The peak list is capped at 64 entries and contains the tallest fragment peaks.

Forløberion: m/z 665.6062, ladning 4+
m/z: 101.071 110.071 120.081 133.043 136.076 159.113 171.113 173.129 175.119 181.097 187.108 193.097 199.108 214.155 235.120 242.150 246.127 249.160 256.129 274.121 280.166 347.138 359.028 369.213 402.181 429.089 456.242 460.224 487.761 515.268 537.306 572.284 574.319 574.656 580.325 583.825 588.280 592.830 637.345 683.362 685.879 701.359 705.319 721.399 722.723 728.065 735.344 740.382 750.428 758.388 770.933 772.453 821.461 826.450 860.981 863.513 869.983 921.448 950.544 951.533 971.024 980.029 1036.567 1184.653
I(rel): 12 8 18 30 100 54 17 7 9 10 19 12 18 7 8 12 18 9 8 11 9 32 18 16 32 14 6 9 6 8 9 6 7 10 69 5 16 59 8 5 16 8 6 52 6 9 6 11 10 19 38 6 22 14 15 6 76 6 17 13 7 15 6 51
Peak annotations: 175.119 y1 +R, 637.345 y5, 750.428 y6 +I, 863.513 y7 +I, 950.544 y8 +S, 1184.653 y10 +PH, 592.830 y10++, 685.879 y12++ +SV, 721.399 y13++ +A, 770.933 y14++ +V, 821.461 y15++ +T, 869.983 y16++ +P, 580.325 y16+++, 980.029 y18++ +GY, 1036.567 y19++ +I, 187.108 b2 +SV, 347.138 b3 +C(cam), 460.224 b4 +L, 588.280 b5 +Q, 701.359 b6 +I, 758.388 b7 +G, 921.448 b8 +Y, 583.825 y10-H2O++, 860.981 y16-H2O++, 971.024 y18-H2O++, 683.362 b6-H2O, 740.382 b7-H2O, 159.113 a2, 171.113 internal IG, 181.097 internal PT-H2O, 199.108 internal PT, 214.155 internal LQ-CO, 235.120 internal PH, 242.150 internal LQ, 246.127 internal C(cam)L-CO, 274.121 internal C(cam)L, 369.213 internal PTVA, 402.181 internal C(cam)LQ, 515.268 internal C(cam)LQI, 101.071 immonium Q, 110.071 immonium H, 133.043 immonium C(cam), 136.076 immonium Y
Suggested sequence: SVC(cam)LQIGYPTVASVPHSIINGYKR
P(correct): 99%
Modifications: carbamidomethylation on C3; Elemental formula: C119H191N33O34S; Calculated mass: 2658.3952 Da; Matched intensity: 83%; Cleavages seen: 17 of 23

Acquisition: Derived from Homo sapiens. The sample: strain: Jurkat; extract: K-GG peptide immunoprecipitation; method: SILAC triple labelling (light/medium/heavy), basic reversed-phase fractionation; fraction: basic reversed-phase fraction 1. Fragment ions were generated by HCD.